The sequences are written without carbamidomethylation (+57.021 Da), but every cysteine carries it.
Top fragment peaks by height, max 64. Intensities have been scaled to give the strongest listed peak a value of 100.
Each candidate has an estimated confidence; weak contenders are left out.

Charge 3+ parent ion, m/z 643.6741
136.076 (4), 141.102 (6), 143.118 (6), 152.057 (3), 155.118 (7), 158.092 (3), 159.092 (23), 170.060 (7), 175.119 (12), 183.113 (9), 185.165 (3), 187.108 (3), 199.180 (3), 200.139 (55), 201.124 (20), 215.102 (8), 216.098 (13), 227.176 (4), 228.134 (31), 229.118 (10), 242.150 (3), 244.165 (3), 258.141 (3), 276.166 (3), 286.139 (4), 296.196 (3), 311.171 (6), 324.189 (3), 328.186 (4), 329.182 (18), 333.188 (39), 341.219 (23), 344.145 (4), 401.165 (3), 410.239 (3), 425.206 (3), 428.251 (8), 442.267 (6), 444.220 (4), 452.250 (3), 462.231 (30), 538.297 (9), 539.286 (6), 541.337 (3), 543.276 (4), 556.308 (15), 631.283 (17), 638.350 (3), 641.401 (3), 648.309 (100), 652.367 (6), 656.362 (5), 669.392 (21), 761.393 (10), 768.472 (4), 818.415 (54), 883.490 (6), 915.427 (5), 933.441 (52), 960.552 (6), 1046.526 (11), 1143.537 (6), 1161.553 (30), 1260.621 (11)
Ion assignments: 175.12 -> y_1 +R; 276.17 -> y_2 +T; 333.19 -> y_3 +G; 462.23 -> y_4 +E; 648.31 -> y_5 +W; 761.39 -> y_6 +I; 818.42 -> y_7 +G; 933.44 -> y_8 +D; 1046.53 -> y_9 +I; 1161.55 -> y_10 +D; 1260.62 -> y_11 +V; 228.13 -> b_2 +NI; 341.22 -> b_3 +L; 428.25 -> b_4 +S; 556.31 -> b_5 +Q; 669.39 -> b_6 +I; 883.49 -> b_8 +VD; 158.09 -> y_1-NH3; 444.22 -> y_4-H2O; 631.28 -> y_5-NH3; 915.43 -> y_8-H2O; 1143.54 -> y_10-H2O; 324.19 -> b_3-NH3; 410.24 -> b_4-H2O; 538.30 -> b_5-H2O; 539.29 -> b_5-NH3; 652.37 -> b_6-NH3; 200.14 -> a_2; 641.40 -> a_6; 183.11 -> int. LS-H2O; 187.11 -> int. VD-CO; 199.18 -> int. IL-CO; 201.12 -> int. LS; 215.10 -> int. VD; 216.10 -> int. SQ; 227.18 -> int. IL; 229.12 -> int. DI; 242.15 -> int. QI; 286.14 -> int. IDG; 311.17 -> int. LSQ-H2O; 328.19 -> int. IVD; 329.18 -> int. LSQ; 344.15 -> int. DID; 401.17 -> int. DIDG; 442.27 -> int. ILSQ; 159.09 -> W immonium
Potential peptides:
1) NILSQIVDIDGIWEGTR | 99%
Mods: none; Calculated mass: 1928.0003 Da; Mass error: +0.1 ppm; Share of listed intensity explained: 90%; Protein's organism: Mus musculus; Neutral mass: 1928.000 Da

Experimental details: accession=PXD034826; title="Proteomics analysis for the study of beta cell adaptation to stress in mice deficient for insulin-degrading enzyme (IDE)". Source organism: Mus musculus. The digestion used trypsin. Spectra from timsTOF. Fragment peaks have been charge-reduced to 1+ wherever their charge could be determined.